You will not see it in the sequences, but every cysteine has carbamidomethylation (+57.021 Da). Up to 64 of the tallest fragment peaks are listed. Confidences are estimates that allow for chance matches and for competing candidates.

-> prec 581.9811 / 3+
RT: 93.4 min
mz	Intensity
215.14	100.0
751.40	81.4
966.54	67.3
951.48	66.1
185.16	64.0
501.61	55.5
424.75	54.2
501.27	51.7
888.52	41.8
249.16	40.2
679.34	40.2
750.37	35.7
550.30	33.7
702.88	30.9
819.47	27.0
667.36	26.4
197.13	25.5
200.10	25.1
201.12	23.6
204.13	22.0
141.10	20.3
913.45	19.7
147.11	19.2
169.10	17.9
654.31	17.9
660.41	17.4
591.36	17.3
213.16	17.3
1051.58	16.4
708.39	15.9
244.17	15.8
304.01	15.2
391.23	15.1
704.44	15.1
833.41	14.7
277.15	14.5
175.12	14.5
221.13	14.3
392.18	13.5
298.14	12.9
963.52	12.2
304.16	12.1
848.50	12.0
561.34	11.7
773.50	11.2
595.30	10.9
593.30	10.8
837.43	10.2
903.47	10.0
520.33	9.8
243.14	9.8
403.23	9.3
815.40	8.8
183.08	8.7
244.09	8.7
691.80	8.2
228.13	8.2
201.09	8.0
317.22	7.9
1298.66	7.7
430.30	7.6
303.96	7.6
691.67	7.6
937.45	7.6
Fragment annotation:
  147.11 y1
  204.13 y2
  317.22 y3
  430.30 y4
  848.50 y7
  424.75 y7^2
  963.52 y8
  667.36 y11^2
  702.88 y12^2
  751.40 y13^2
  501.27 y13^3
  243.14 b2
  215.14 a2
  298.14 internal-PAE
  654.31 internal-PAEQLD
  501.61 y13^3 isotope
Best match: EIPAEQLDFRDLLGK
Assignment confidence: confident
Close rivals: none
Modifications: none; Formula: C78H126N20O25; Monoisotopic mass: 1742.9203 Da; Precursor mass error: +0.7 ppm; Intensity explained: 36%; Bond coverage: 9 of 14; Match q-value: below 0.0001; From protein: Myosin light chain kinase, smooth muscle (MYLK, A0AAA9SPU5); Protein's organism: Bos taurus; Precursor neutral mass: 1742.921 Da; Residues the ladder does not order: E1-I2, E5-L7, F9-D11
Probable co-eluting peptide: LYDIVAVFPK [z=2] - y2 244.17, b2 277.15, y3 391.23, b3 392.18, y5 561.34, y6 660.41, y7 773.50, y8 888.52, y9 1051.58

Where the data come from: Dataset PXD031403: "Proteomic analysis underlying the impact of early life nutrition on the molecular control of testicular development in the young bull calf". The specimen is from Bos taurus. The protease here was trypsin. The instrument was Q Exactive, and the fragmentation method was HCD.